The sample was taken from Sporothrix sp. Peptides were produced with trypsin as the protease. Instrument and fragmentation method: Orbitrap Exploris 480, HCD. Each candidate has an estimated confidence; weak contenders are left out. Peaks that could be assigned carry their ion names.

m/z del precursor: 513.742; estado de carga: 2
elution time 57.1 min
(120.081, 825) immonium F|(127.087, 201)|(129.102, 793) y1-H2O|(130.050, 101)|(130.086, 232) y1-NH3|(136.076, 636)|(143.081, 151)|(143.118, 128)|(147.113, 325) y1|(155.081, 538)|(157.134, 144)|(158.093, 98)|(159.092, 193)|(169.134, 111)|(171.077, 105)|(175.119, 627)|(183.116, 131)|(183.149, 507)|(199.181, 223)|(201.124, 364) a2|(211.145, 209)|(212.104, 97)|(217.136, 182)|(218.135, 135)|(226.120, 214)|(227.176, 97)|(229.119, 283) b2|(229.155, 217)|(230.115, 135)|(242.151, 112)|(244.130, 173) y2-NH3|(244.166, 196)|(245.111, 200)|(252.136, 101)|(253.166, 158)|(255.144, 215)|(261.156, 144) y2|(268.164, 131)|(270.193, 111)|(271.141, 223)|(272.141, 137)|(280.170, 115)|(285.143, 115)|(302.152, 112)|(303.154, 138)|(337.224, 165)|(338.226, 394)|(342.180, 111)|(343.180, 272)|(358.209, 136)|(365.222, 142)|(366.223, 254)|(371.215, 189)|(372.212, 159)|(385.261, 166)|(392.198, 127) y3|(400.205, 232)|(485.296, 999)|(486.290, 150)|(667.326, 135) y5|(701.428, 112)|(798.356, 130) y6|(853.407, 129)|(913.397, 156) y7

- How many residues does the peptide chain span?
  The peptide has 8 residues.

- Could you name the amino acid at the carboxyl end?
  K, lysine.

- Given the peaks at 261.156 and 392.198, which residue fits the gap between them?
  Gap of 131.042 observed, consistent with residue mass 131.040 for methionine (M).

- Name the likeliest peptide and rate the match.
    IDMFQMNK (0.99)

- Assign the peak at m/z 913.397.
  Assignment for m/z 913.397: y7, i.e. the last 7 residues (DMFQMNK), charge 1+.